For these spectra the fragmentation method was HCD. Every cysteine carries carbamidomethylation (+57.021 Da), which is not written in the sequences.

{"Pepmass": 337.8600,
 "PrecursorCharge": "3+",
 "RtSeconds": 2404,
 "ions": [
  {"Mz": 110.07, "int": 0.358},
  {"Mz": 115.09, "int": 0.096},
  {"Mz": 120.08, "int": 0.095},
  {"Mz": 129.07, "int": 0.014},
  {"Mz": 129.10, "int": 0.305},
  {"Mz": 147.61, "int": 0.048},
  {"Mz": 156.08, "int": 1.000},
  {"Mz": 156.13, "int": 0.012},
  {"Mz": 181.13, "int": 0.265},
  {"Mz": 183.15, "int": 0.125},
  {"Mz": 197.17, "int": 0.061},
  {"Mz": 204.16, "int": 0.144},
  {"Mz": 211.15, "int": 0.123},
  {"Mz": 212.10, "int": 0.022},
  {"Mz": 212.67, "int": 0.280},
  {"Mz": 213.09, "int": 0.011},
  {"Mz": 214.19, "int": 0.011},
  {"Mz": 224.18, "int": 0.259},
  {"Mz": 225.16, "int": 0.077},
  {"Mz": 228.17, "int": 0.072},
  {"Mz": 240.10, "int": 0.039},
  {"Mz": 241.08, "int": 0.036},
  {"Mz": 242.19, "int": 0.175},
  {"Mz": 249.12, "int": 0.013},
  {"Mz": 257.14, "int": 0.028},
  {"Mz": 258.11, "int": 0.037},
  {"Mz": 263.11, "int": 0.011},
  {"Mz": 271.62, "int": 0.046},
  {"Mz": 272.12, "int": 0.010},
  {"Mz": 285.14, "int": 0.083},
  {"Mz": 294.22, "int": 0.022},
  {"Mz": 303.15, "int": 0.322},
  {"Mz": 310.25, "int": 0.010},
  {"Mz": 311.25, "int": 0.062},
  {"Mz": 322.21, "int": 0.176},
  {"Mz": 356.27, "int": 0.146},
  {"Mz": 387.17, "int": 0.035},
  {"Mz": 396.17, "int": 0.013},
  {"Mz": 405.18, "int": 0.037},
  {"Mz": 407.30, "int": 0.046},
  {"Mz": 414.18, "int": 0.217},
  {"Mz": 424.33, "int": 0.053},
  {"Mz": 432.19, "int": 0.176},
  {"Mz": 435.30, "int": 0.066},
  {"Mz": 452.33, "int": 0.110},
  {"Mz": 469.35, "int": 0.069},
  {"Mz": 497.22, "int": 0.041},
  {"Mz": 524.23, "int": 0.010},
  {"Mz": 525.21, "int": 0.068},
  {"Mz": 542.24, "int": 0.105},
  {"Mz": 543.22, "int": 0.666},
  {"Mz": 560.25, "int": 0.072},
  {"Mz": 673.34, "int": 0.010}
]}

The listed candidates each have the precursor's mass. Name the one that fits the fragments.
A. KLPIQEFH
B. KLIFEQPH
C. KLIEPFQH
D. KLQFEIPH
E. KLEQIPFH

KLPIQEFH, option A. b and y ion matches: 7 for A, 2 for B, 2 for C, 2 for D and 4 for E.

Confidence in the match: 99%
What each peak is:
imm. H 110.07
imm. F 120.08
y1 156.08
internal LP-CO 183.15
internal LP 211.15
a2 214.19
b2-H2O 224.18
b2-NH3 225.16
internal QE-H2O 240.10
b2 242.19
internal QE 258.11
y4-H2O²⁺ 271.62
y2-H2O 285.14
y2 303.15
a3 311.25
b3-NH3 322.21
internal QEF-H2O 387.17
internal QEF 405.18
y3-H2O 414.18
a4 424.33
y3 432.19
b4-NH3 435.30
b4 452.33
y4-H2O 542.24
y4-NH3 543.22
y4 560.25
y5 673.34